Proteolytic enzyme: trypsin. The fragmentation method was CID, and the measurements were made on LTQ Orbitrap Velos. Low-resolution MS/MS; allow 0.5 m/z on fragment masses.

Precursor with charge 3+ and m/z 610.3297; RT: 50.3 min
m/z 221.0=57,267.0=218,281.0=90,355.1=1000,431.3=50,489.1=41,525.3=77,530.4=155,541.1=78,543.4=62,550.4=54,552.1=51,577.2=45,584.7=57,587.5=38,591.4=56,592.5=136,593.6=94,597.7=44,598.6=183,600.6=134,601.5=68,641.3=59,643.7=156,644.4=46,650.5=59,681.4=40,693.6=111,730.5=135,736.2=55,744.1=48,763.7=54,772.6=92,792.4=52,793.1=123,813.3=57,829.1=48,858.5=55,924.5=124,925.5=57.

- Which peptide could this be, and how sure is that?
  ATIGTVGNEQQSLVNLGK (secure)

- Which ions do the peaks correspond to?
  m/z 643.7: y6 or y12^2+
m/z 530.4: y5
m/z 730.5: y7
m/z 600.6: b7
m/z 693.6: y13^2+
m/z 772.6: y15^2+
m/z 601.5: b7 isotope
m/z 543.4: b6
m/z 650.5: b13^2+
m/z 858.5: y8
m/z 550.4: b11^2+
m/z 431.3: y4
m/z 744.1: y14^2+
m/z 829.1: y16^2+

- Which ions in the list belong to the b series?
  b6, b7, b11 and b13.

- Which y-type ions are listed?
  y4, y5, y7, y8, y13, y14, y15 and y16.

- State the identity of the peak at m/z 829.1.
  Assignment for m/z 829.1: y16^2+, i.e. the last 16 residues (IGTVGNEQQSLVNLGK), charge 2+.